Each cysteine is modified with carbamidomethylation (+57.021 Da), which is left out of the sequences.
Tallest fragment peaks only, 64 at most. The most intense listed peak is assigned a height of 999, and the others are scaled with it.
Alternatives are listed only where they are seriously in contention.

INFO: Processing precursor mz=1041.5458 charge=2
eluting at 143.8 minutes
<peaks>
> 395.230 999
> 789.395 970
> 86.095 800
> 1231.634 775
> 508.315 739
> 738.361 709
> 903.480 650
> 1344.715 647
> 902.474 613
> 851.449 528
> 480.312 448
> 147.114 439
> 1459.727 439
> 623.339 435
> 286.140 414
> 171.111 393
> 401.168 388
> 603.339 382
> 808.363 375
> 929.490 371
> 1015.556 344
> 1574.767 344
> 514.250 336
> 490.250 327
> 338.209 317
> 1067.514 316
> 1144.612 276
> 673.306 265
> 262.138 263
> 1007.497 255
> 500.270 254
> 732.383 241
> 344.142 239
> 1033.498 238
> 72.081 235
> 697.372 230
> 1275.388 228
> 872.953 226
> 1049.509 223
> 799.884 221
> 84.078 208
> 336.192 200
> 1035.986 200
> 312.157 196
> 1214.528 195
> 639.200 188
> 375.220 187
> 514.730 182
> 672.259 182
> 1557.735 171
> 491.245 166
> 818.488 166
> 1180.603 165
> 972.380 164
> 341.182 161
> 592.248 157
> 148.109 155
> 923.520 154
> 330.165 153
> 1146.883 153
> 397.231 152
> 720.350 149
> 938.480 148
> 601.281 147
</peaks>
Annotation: y1 (147.114) | y2 (262.138) | y3 (375.220) | y4 (490.250) | y5 (603.339) | y6 (732.383) | y7 (789.395) | y8 (902.474) | y9 (1015.556) | y10 (1144.612) | y11 (1231.634) | y12 (1344.715) | y13 (1459.727) | y14 (1574.767) | y16++ (872.953) | y17++ (929.490) | b3 (338.209) | b4 (395.230) | b5 (508.315) | b6 (623.339) | b7 (738.361) | b8 (851.449) | b9 (938.480) | b10 (1067.514) | b11 (1180.603) | y14-NH3 (1557.735) | b7-H2O (720.350) | b10-H2O (1049.509) | int LG (171.111) | int GLD (286.140) | int ISE-H2O (312.157) | int ISE (330.165) | int LDD (344.142) | int GLDD (401.168) | L/I immonium (86.095) | y8 13C (903.480)
Top hit: [Gln->pyro-Glu]-QLLGLDDISEILGELDLDK
Reliability: 99%
Not ruled out: none close
Elemental formula: C92H152N20O34; Calculated mass: 2081.0780 Da; Mass error: -0.4 ppm; Matched intensity: 71%; Bond coverage: 17 of 18; Organism: Haloferax mediterranei; Neutral mass: 2081.077 Da

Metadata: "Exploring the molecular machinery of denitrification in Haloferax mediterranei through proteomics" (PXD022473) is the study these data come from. The sample originates from Haloferax mediterranei ATCC 33500. The protease used was trypsin. Fragment ions were generated by CID.